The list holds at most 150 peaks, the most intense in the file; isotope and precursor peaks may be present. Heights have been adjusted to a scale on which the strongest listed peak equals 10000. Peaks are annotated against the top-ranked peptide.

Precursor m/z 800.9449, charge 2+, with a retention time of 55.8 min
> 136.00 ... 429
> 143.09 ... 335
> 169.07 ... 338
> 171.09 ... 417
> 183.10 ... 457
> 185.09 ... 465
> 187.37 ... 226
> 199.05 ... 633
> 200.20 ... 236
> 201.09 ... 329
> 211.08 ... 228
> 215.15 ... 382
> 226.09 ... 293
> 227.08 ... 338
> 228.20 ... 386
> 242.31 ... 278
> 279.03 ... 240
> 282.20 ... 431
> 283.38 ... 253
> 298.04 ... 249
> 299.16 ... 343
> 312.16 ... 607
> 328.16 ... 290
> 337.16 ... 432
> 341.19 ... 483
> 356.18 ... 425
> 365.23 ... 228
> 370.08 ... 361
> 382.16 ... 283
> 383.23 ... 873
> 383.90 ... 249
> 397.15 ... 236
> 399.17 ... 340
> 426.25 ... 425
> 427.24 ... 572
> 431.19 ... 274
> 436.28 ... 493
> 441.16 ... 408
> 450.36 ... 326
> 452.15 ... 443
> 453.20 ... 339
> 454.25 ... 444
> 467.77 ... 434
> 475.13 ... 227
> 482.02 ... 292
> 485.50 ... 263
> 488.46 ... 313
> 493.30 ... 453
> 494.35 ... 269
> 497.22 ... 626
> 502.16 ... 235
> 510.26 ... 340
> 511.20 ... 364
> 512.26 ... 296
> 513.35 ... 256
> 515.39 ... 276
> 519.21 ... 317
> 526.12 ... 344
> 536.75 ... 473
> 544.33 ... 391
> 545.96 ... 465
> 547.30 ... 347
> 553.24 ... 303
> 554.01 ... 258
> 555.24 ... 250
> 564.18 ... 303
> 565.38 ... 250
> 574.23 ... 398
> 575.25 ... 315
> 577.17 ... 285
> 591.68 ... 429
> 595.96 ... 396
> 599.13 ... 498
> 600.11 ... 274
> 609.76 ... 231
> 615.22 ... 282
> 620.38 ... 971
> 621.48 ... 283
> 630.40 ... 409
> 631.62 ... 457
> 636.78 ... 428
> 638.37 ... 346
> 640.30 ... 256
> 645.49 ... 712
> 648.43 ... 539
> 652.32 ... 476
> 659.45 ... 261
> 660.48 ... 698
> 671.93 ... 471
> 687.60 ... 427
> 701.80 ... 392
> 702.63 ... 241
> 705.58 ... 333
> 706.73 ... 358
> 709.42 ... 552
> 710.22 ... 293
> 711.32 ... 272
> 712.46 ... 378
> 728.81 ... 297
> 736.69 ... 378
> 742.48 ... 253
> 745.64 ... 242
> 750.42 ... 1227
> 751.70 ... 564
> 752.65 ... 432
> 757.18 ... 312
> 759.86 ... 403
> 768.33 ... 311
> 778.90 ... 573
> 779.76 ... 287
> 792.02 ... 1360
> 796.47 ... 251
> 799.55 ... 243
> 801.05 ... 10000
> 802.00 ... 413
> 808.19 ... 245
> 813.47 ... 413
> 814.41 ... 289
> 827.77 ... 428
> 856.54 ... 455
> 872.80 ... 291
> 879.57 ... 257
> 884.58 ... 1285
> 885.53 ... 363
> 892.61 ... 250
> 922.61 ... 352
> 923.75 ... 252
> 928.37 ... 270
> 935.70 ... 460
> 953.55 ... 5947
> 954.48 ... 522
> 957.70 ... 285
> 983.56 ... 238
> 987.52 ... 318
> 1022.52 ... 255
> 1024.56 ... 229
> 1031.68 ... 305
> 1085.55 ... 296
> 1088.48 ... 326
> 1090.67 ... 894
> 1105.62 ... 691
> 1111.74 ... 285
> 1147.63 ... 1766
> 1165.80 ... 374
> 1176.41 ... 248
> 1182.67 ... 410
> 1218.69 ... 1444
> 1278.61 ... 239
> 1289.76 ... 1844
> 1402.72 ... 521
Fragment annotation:
| m/z | ion |
|---|---|
| 953.55 | y8+ |
| 1289.76 | y12+ |
| 1147.63 | y10+ |
| 1218.69 | y11+ |
| 792.02 | parent-H2O++ |
| 750.42 | y14++ |
| 620.38 | y5-H2O+ or a7+ |
| 1090.67 | y9+ |
| 383.23 | b4+ |
| 645.49 | y12++ |
| 199.05 | b2+ |
| 312.16 | b3+ |
| 648.43 | b7+ |
| 954.48 | y8+ isotope |
| 1402.72 | y13+ |
| 436.28 | b5-H2O+ |
| 185.09 | y1+ |
| 856.54 | y7+ |
| 493.30 | b6-H2O+ |
| 454.25 | b5+ |
| 426.25 | a5+ |
| 171.09 | a2+ |
| 630.40 | b7-H2O+ |
| 511.20 | b6+ |
| 638.37 | y5+ |
| 365.23 | b4-H2O+ |
Top hit: TPIAAGHPSMNLLLR[+10.0083]
How sure: 99%
Formula: C64[13C]6H119N17[15N]4O19S
Precursor mass error: -2.6 ppm
Matched intensity: 31%
Backbone bonds with an ion: 10 of 14
Protein: Isocitrate dehydrogenase [NAD] subunit alpha, mitochondrial (IDH3A, P50213)
Position in protein: 101-115
Taxon: Homo sapiens
Precursor neutral mass: 1599.875 Da
Order not fixed by the main ion series: S9-M10, N11-L14

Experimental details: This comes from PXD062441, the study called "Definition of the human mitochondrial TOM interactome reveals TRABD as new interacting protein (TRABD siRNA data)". The specimen is from Homo sapiens. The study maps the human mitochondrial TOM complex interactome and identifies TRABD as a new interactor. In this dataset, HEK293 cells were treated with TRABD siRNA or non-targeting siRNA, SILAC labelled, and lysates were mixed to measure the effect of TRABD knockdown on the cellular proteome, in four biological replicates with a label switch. Conditions of this sample: strain: HEK293 Flp-In T-REx; material: whole cell lysate; medium: SILAC DMEM high glucose with 10% dialyzed FBS; time: 72 h after siRNA transfection; silac mix: TRABD siRNA versus non-targeting siRNA. Protease: trypsin. Mass spectrometer: Orbitrap Ascend. Fragmentation method: HCD. The fragment scans are low resolution (about ±0.5 m/z).